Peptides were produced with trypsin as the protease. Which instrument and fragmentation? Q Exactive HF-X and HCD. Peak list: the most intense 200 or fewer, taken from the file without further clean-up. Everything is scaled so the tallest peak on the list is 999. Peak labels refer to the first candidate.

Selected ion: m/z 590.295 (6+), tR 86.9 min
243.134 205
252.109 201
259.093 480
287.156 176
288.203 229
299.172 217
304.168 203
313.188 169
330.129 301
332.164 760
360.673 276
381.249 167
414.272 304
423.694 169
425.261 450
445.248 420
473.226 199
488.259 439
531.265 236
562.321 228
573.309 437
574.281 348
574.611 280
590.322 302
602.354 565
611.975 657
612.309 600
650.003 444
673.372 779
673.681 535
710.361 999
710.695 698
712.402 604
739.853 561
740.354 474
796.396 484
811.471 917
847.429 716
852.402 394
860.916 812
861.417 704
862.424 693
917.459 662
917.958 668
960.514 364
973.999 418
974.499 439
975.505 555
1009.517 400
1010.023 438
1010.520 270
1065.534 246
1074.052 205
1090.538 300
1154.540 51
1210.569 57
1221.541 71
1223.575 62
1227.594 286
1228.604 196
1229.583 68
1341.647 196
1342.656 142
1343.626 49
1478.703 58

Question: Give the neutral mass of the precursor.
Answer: The value is 3535.726 Da, the product of (m/z − 1.00728) and 6.

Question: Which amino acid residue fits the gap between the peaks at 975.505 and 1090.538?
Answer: The observed gap, 115.033, agrees with the residue mass of aspartate (D), 115.027.

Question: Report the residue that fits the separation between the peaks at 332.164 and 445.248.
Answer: They sit 113.084 apart, and that matches leucine or isoleucine (L/I) (residue mass 113.084).

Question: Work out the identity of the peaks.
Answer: y(2)+ at 288.203; y(3)+ at 425.261; y(4)+ at 562.321; y(8)+ at 975.505; y(8)++ at 488.259; y(9)+ at 1090.538; y(10)+ at 1227.594; y(11)+ at 1341.647; y(12)+ at 1478.703; y(12)++ at 739.853; y(13)++ at 796.396; y(13)+++ at 531.265; y(14)++ at 860.916; y(14)+++ at 574.281; y(15)++ at 917.459; y(15)+++ at 611.975; y(16)++ at 973.999; y(17)++ at 1009.517; b(3)+ at 332.164; b(4)+ at 445.248; b(5)+ at 573.309; b(11)+ at 1221.541; y(10)-NH3+ at 1210.569; y(14)-NH3++ at 852.402; b(4)-CH4SO+ at 381.249; a(3)+ at 304.168; int IE at 243.134; int HN at 252.109; int EE at 259.093; int AVQ at 299.172; int QAL at 313.188; int EEA at 330.129; y(14)+++ 13C at 574.611; y(15)+++ 13C at 612.309; y(12)++ 13C at 740.354; y(14)++ 13C at 861.417; y(15)++ 13C at 917.958; y(16)++ 13C at 974.499; y(17)++ 13C at 1010.023; y(17)++ 13C2 at 1010.520; y(10)+ 13C at 1228.604; y(11)+ 13C at 1342.656

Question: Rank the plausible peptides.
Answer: M(ox)ALIQM(ox)GSVEEAVQALIELHNHDLGENHHLR
Estimated confidence: 99%
Another precursor seems to contribute: LPPLQYVLCAATSPAVK (3+, m/z 591.00): y(4)+ at 414.272; y(6)+ at 602.354; b(6)+ at 712.402; b(7)+ at 811.471; y(9)+ at 847.429; y(10)+ at 960.514